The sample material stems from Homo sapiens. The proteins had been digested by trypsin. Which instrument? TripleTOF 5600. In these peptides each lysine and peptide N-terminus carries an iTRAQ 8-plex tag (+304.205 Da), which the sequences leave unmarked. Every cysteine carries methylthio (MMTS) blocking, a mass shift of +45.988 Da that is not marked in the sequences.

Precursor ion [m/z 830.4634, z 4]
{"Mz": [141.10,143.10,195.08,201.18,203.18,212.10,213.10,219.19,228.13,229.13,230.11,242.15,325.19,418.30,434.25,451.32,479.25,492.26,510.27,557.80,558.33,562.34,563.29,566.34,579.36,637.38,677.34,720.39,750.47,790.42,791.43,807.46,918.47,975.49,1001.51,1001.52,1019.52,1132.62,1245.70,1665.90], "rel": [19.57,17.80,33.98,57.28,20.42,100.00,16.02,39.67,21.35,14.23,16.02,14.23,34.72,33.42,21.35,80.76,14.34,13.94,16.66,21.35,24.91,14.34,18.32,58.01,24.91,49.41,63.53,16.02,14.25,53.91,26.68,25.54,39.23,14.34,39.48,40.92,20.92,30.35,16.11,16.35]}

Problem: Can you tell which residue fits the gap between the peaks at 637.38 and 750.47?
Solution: The observed gap, 113.09, agrees with the residue mass of leucine or isoleucine (L/I), 113.08.

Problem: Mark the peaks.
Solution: 212.10 [NP internal], 228.13 [NI internal], 230.11 [QT internal], 242.15 [IQ internal], 434.25 [b1], 451.32 [y1], 563.29 [b2], 566.34 [y2], 637.38 [y3], 677.34 [b3], 750.47 [y4], 790.42 [b4], 918.47 [b5], 1001.52 [b6-H2O], 1019.52 [b6], 1132.62 [b7], 1245.70 [b8], 1665.90 [b12-H2O]

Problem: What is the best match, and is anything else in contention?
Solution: EENIQTLLINPNIATVQTSQGLADK
Match probability: 0.99